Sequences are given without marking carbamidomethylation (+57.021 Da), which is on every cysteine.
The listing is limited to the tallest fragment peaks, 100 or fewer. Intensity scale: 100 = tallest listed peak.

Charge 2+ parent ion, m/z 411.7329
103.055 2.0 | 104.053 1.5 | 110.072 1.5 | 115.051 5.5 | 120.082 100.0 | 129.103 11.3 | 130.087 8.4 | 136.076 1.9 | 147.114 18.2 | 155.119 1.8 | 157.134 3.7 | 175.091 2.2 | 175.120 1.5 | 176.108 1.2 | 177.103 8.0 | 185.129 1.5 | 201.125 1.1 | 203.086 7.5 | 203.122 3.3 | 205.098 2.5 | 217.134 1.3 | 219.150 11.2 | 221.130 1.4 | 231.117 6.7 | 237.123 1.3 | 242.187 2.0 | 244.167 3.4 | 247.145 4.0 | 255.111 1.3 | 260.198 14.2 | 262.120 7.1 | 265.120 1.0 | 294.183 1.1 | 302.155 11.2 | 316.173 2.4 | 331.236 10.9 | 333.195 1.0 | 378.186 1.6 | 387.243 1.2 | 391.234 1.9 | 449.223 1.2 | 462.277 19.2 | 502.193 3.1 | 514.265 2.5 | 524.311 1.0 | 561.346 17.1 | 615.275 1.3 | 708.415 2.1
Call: GGFVMALK, probability 0.99
Mods: none; Formula: C38H63N9O9S; Share of listed intensity explained: 89%; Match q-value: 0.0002; Organism: Candida albicans; Precursor neutral mass: 821.451 Da
Marked peaks: 147.11 y1; 260.20 y2; 331.24 y3; 462.28 y4; 561.35 y5; 708.42 y6; 115.05 b2; 262.12 b3; 129.10 y1-18; 130.09 y1-17; 242.19 y2-18; 157.13 internal-AL-28; 175.09 internal-MA-28; 177.10 internal-GF-28; 185.13 internal-AL; 203.09 internal-MA; 203.12 internal-VM-28; 205.10 internal-GF; 219.15 internal-FV-28; 231.12 internal-VM; 247.15 internal-FV; 302.16 internal-VMA; 316.17 internal-MAL; 378.19 internal-FVM; 449.22 internal-FVMA; 104.05 immonium M; 120.08 immonium F

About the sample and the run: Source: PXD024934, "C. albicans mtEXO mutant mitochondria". The sample derives from Candida albicans. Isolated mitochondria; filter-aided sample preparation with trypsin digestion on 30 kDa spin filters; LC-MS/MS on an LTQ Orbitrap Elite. Experimental condition: material: isolated mitochondria; extract: FASP trypsin digest. Proteins were cut into peptides with trypsin. Acquired on LTQ Orbitrap Elite with HCD.